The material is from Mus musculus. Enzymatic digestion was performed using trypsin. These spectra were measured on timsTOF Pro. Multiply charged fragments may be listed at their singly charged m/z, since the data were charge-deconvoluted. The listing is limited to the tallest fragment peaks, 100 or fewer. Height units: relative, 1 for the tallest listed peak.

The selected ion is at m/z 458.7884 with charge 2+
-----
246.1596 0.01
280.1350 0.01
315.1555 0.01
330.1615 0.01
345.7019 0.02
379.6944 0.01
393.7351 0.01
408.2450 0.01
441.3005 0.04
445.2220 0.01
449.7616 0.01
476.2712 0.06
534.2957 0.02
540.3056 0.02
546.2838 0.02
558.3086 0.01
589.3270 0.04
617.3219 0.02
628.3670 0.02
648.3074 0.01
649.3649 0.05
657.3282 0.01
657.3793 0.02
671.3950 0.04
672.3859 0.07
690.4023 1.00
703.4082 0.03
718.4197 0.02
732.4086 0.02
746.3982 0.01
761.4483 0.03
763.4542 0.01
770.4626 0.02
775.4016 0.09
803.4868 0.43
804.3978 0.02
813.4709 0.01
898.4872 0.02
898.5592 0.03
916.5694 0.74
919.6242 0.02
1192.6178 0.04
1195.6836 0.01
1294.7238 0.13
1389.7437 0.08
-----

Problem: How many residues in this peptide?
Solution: Length: 7 residues.

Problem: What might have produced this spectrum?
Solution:
* IIK(+86.04)TEVK	0.90

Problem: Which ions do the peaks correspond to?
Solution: 345.7019 -> y5^2, 393.7351 -> y6-17^2, 441.3005 -> b3, 476.2712 -> y4, 558.3086 -> IK(+86.04)TE internal, 671.3950 -> b5, 672.3859 -> y5-18, 690.4023 -> y5, 770.4626 -> b6, 803.4868 -> y6, 916.5694 -> p

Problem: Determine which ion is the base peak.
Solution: The peak at m/z 690.4023 is assigned to y5, which represents the last 5 residues (KTEVK), charge 1+.

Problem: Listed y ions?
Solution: y4, y5 and y6.